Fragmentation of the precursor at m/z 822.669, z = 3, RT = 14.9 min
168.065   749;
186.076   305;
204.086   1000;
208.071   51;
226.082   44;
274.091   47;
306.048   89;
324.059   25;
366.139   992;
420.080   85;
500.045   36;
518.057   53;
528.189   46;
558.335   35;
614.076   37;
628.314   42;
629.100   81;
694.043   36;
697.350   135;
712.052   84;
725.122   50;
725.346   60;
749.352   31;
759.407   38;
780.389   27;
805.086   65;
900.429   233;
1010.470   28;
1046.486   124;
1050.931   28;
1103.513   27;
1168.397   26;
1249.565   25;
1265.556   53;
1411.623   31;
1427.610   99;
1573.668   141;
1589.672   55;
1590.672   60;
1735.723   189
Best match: KAGEDDDEREC(+57.02)GEEEEEQPSK - possible, 60% / none of these - possible, 40%
Assigned peaks: 1735.723 -> y14 | 366.139 -> b7++

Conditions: Digestion enzyme: trypsin. Peptide fragmentation: HCD.